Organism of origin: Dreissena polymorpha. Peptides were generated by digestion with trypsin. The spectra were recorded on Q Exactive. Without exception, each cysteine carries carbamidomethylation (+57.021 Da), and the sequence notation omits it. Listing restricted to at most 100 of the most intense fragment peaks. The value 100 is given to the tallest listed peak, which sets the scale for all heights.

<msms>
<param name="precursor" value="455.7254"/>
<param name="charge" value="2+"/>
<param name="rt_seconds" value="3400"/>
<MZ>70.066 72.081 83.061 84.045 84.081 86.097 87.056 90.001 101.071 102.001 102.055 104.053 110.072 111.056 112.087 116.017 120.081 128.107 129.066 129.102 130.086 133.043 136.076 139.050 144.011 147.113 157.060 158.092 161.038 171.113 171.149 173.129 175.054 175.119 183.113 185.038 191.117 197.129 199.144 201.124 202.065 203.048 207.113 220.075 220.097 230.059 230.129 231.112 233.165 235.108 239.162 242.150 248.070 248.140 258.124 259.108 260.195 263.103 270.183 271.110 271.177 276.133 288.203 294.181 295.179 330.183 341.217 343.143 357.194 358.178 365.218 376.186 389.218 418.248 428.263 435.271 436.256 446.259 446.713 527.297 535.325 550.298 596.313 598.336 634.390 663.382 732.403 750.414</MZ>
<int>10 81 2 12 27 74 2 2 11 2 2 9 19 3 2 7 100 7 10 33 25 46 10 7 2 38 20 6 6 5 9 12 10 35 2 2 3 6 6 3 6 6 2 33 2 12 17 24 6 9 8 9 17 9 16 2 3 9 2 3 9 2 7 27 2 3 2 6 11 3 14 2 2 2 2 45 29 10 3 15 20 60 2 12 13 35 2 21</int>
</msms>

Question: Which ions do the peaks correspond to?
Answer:
imm(L/I): 86.097
imm(R-NH3): 112.087
imm(F): 120.081
a1: 133.043
y1-NH3: 158.092
internal SI-CO: 173.129
y1: 175.119
internal SI-H2O: 183.113
internal SI: 201.124
a2: 220.075
b2-H2O: 230.059
internal DF-CO: 235.108
b2: 248.070
internal DF: 263.103
y2-NH3: 271.177
y2: 288.203
b3-H2O: 343.143
internal IDF: 376.186
y3-NH3: 418.248
y3: 435.271
y4: 550.298
y5: 663.382
y6-H2O: 732.403
y6: 750.414

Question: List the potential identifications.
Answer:
1) CSIDFLR, firm, 99%

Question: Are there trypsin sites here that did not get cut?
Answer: No site was missed.

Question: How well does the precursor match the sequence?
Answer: Calculated m/z: 455.7262; error: -1.7 ppm.

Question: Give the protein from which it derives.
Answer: NADH dehydrogenase [ubiquinone] 1 alpha subcomplex subunit 8 (DPMN_075601, A0A9D4BLN6), residues 67 to 73.